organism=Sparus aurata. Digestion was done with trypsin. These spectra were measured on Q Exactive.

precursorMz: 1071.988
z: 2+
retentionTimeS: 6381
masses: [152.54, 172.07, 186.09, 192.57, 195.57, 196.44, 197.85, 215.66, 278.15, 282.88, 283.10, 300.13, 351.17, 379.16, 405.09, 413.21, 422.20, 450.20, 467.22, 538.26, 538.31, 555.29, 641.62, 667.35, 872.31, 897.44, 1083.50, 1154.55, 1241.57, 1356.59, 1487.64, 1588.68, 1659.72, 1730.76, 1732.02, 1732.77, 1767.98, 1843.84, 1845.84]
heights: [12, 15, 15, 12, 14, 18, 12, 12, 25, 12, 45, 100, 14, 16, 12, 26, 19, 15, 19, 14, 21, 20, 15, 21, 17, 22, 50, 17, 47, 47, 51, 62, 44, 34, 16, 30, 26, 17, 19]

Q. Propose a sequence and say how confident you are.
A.
1. NGQLAATMDSAGETEEFIMK - firm, 99%

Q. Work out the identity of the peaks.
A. 300.13 [b3] | 1588.68 [y14] | 1487.64 [y13] | 1083.50 [y9] | 1356.59 [y12] | 1241.57 [y11] | 283.10 [b3-NH3] | 1659.72 [y15] | 1730.76 [y16] | 413.21 [b4] | 278.15 [y2] | 897.44 [y7] | 667.35 [y5] | 538.31 [y4] | 555.29 [b6] | 467.22 [b5-NH3] | 1843.84 [y17] | 172.07 [b2] | 186.09 [int. GQ] | 538.26 [b6-NH3]

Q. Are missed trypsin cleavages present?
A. There are none.

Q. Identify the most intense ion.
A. At m/z 300.13 the ion is b3, which denotes the first 3 residues (NGQ), charge 1+.

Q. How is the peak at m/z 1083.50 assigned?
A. m/z 1083.50 is identified as y9, representing the last 9 residues (GETEEFIMK), charge 1+.